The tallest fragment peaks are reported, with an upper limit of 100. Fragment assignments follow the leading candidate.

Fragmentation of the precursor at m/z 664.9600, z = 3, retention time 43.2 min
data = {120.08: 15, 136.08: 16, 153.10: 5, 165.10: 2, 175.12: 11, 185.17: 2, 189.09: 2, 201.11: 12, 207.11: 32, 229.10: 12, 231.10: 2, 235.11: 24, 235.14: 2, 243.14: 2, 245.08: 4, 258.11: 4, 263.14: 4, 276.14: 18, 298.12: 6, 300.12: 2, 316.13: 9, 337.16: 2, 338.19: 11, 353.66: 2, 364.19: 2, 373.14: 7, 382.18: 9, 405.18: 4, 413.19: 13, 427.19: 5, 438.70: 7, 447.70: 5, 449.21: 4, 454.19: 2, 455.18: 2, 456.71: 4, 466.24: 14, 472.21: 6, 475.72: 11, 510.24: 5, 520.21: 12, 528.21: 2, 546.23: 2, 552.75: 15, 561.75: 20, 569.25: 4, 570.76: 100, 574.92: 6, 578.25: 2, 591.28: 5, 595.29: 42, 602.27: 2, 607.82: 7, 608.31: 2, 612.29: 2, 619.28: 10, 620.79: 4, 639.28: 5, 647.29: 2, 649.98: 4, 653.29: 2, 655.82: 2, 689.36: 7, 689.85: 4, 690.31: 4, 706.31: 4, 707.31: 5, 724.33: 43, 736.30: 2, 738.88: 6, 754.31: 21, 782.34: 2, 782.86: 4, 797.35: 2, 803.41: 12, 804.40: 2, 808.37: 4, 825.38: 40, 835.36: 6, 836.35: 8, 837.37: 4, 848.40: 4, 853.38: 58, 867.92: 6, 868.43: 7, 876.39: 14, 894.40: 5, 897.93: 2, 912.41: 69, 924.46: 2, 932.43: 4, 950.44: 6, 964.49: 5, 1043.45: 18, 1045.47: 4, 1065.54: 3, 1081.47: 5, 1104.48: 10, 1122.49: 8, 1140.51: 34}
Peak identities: 175.12 (y1) | 338.19 (y2) | 466.24 (y3) | 595.29 (y4) | 724.33 (y5) | 825.38 (y6) | 413.19 (y6 2+) | 912.41 (y7) | 456.71 (y7 2+) | 1043.45 (y8) | 1140.51 (y9) | 570.76 (y9 2+) | 235.11 (b2) | 382.18 (b3) | 510.24 (b4) | 639.28 (b5) | 754.31 (b6) | 853.38 (b7) | 950.44 (b8) | 1081.47 (b9) | 449.21 (y3-NH3) | 706.31 (y5-H2O) | 353.66 (y5-H2O 2+) | 894.40 (y7-H2O) | 447.70 (y7-H2O 2+) | 1122.49 (y9-H2O) | 561.75 (y9-H2O 2+) | 797.35 (y13-H2O 2+) | 736.30 (b6-H2O) | 835.36 (b7-H2O) | 836.35 (b7-NH3) | 932.43 (b8-H2O) | 207.11 (a2) | 189.09 (int(ST)) | 201.11 (int(PM-CO)) | 229.10 (int(PM)) | 231.10 (int(TE)) | 245.08 (int(ED)) | 258.11 (int(QE)) | 276.14 (int(FQ)) | 298.12 (int(PMS-H2O)) | 316.13 (int(PMS)) | 373.14 (int(QED)) | 405.18 (int(FQE)) | 472.21 (int(QEDV)) | 520.21 (int(FQED)) | 546.23 (int(PMSTE)) | 120.08 (imm F) | 136.08 (imm Y)
Proposed peptides:
- AYFQEDVPMSTEEQYR (prob. 0.90)
PTMs: none
Formula: C87H125N21O31S
Calculated mass: 1991.8571 Da
Explained intensity: 77%
Cleavages seen: 14 of 15
Observed mass: 1991.858 Da
Order not shown by the fragments: A1-Y2

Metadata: The sample under study is from Homo sapiens. Acquired with HCD fragmentation.